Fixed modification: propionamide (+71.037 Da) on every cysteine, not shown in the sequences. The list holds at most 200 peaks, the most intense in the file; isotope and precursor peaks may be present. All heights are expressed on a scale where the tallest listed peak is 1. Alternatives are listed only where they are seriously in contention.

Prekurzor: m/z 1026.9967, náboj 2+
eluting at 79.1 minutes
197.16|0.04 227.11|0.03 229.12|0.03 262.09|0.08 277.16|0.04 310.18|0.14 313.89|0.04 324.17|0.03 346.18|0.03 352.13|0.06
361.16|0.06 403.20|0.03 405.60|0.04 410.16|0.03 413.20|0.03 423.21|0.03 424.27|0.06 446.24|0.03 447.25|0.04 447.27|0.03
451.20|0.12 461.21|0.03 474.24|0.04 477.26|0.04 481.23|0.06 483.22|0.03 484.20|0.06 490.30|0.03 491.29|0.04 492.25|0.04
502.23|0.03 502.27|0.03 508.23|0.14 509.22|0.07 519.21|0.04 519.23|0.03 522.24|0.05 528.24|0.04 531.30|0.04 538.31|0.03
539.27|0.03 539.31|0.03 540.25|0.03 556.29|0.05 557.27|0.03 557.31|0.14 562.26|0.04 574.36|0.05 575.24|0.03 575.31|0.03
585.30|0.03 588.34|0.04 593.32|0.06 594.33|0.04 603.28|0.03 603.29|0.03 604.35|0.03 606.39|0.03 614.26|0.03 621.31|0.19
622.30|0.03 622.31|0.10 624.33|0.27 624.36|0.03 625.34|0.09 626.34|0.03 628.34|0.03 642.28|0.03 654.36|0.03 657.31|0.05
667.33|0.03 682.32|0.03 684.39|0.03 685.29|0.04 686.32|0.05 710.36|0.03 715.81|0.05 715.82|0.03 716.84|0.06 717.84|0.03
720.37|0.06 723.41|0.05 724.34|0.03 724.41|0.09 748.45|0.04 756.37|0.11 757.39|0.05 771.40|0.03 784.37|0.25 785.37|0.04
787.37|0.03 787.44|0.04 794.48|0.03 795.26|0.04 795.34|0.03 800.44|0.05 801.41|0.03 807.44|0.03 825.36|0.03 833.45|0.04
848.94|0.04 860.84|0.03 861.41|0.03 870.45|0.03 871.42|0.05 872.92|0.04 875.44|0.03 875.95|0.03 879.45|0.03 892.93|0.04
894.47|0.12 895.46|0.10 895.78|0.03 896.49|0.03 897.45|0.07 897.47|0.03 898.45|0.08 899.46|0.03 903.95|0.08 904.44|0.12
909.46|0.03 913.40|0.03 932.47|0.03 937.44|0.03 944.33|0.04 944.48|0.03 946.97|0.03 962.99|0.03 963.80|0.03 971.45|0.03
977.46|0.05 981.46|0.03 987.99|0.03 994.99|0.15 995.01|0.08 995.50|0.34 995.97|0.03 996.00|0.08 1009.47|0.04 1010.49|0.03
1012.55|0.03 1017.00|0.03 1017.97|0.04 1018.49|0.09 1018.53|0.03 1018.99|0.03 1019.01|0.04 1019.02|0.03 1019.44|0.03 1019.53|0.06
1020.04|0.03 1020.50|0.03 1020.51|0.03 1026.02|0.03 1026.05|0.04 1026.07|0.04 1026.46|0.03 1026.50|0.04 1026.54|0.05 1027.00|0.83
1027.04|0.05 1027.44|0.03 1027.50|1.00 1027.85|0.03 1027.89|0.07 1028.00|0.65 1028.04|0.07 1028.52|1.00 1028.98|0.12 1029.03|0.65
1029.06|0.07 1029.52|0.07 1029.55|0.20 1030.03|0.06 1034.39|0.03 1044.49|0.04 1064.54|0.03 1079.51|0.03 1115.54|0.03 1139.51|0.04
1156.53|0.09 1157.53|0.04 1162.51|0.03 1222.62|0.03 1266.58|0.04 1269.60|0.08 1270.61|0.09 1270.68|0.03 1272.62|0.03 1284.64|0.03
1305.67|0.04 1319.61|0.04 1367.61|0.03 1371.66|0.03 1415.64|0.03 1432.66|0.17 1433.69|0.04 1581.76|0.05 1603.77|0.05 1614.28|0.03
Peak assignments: 310.18: y2, 624.33: y5, 723.41: y6, 894.47: y8, 1156.53: y10, 1269.60: y11, 1432.66: y12, 716.84: y12++, 875.44: y15++, 903.95: y16++, 977.46: y17++, 451.20: b4, 508.23: b5, 621.31: b6, 784.37: b7, 897.45: b8, 1044.49: b9, 1139.51: y10-NH3, 1415.64: y12-NH3, 557.31: b6-CH4SO, 603.29: b6-H2O, 879.45: b8-H2O, 1266.58: b12-CH4SO, 593.32: a6, 756.37: a7, 1017.97: p-H2O++, 1018.49: p-NH3++, 1027.00: p++, 352.13: int. M[Oxidation]GF, 622.31: b6 13C, 625.34: y5 13C, 626.34: y5 13C2, 785.37: b7 13C, 1018.99: p-NH3++ 13C, 1027.50: p++ 13C, 1028.00: p++ 13C2, 1157.53: y10 13C, 1270.61: y11 13C
Best match: VM[Oxidation]GFGLYLM[Oxidation]DGNVSNIYK
Chance of being right: 99%
Modified residues: oxidation on M2 and oxidation on M9
Precursor mass error: +4.5 ppm
Protein match: Cytoplasmic FMR1-interacting protein 2 (CYFIP2, Q96F07)
Residues: 266-283
Protein's organism: Homo sapiens
Precursor neutral mass: 2051.979 Da
Residues the ladder does not order: G11-N12, S14-I16, Y17-K18

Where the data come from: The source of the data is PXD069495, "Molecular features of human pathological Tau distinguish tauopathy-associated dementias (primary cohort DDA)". Organism of origin: Homo sapiens. Conditions of this sample: material: cerebral cortex; clinical group: chronic traumatic encephalopathy; extract: sarkosyl-insoluble fraction. Proteins were digested with trypsin. Spectra from timsTOF Pro.